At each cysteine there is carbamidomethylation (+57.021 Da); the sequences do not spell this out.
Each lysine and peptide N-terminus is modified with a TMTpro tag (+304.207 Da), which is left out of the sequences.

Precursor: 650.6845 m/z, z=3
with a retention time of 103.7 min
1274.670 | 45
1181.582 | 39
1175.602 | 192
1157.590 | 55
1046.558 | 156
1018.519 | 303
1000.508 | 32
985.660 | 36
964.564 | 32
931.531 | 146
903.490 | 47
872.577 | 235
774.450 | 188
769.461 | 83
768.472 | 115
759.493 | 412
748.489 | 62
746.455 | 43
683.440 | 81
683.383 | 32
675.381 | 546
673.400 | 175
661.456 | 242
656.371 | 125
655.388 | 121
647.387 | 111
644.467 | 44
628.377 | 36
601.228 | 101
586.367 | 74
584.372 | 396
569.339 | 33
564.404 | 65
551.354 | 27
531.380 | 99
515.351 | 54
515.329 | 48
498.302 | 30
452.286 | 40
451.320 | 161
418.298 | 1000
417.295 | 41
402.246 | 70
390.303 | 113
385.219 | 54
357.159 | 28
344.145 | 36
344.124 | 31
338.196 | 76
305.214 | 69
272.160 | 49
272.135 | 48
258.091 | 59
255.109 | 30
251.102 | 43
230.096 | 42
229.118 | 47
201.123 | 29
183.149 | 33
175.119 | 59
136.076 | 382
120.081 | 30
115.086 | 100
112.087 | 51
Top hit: no confident match

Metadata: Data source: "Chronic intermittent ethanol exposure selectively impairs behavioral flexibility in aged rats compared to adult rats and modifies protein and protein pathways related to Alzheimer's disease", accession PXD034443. Sample: Rattus norvegicus. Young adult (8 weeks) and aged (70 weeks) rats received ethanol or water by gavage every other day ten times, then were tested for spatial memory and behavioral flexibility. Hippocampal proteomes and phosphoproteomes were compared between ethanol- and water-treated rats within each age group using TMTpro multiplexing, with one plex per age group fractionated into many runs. Conditions of this sample: material: hippocampus; time: aged (70 weeks old at start); tmt mix: ethanol gavage and water gavage rats; fraction: 5. The proteins had been digested by trypsin. Measured on Q Exactive HF.